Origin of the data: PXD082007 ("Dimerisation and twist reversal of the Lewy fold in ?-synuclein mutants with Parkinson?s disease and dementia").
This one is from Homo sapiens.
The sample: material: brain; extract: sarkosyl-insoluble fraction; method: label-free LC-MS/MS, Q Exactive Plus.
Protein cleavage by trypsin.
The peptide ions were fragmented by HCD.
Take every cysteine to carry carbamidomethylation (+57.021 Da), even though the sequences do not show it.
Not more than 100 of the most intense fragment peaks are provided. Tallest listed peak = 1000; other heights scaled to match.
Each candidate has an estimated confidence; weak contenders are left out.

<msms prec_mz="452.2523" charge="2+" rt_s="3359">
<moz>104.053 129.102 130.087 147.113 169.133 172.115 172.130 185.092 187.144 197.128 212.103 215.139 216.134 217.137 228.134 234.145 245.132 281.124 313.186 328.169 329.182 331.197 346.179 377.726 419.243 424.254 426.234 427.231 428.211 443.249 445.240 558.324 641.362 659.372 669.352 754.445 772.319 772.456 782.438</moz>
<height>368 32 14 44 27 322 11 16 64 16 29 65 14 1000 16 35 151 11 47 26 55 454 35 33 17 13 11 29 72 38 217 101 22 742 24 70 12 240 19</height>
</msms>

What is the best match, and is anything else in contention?
1) MLTINPSK, very strong

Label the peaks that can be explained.
imm(M)	104.053
y1-H2O+	129.102
y1-NH3+	130.087
y1+	147.113
internal PS	185.092
internal LT-CO	187.144
internal LT-H2O	197.128
internal NP	212.103
internal LT	215.139
y2-H2O+	216.134
a2+	217.137
internal IN	228.134
y2+	234.145
b2+	245.132
y3-H2O+	313.186
b3-H2O+	328.169
internal TIN	329.182
y3+	331.197
b3+	346.179
y7-H2O++	377.726
internal TINP	426.234
y4-H2O+	427.231
y4-NH3+	428.211
p-H2O++	443.249
y4+	445.240
y5+	558.324
y6-H2O+	641.362
y6+	659.372
y7-H2O+	754.445
y7+	772.456

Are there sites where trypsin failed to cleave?
Count: 0.

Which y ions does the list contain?
y1, y2, y3, y4, y5, y6 and y7.

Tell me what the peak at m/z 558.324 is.
The peak at m/z 558.324 belongs to y5+, i.e. the last 5 residues (INPSK), charge 1+.